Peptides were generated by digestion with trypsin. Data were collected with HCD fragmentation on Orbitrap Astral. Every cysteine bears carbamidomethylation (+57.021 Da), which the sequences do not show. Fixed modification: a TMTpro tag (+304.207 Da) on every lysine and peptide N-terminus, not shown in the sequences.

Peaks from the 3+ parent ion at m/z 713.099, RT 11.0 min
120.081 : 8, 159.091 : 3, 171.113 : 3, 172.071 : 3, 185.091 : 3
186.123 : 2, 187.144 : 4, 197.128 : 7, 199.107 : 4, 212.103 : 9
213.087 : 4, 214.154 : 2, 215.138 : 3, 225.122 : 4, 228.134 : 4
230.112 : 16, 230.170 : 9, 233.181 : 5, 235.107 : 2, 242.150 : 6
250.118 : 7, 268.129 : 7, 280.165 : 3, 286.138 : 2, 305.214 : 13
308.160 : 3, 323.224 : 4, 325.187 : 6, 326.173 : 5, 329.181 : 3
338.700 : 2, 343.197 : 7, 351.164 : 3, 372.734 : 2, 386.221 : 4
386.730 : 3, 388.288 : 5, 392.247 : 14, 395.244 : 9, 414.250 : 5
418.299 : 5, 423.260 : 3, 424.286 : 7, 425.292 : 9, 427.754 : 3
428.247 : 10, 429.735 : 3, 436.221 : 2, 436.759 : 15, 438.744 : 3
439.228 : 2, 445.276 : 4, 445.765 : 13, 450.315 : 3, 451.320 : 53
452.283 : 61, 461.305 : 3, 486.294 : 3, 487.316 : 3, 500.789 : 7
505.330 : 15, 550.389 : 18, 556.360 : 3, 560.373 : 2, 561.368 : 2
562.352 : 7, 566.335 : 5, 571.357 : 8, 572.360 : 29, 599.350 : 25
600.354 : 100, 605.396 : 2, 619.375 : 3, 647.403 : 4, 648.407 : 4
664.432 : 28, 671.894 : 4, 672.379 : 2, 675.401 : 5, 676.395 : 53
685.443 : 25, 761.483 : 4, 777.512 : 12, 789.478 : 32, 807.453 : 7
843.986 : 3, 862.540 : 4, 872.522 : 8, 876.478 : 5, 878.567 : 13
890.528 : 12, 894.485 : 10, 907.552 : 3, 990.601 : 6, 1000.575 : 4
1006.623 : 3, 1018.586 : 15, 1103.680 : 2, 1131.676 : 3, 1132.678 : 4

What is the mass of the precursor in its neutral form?
2136.275 Da, i.e. (m/z − 1.00728) × 3.

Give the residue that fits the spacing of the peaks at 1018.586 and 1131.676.
The separation is 113.090, consistent with leucine or isoleucine (L/I) at residue mass 113.084.

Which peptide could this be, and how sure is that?
SIGNLTQLQTLNVK
Estimated confidence: confident
Other candidates: nothing close

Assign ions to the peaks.
whole tag 305.214, int. LTQ-H2O 325.187, int. NLT 329.181, int. LTQ 343.197, b1 392.247, y1 451.320, b2-H2O 487.316, b2 505.330, y2 550.389, b3 562.352, y3-NH3 647.403, y3 664.432, b4 676.395, a5 761.483, y4 777.512, b5 789.478, b6-H2O 872.522, y5 878.567, b6 890.528, b7-H2O 1000.575, y6 1006.623, b7 1018.586, a8 1103.680, b8 1131.676, b8 isotope 1132.678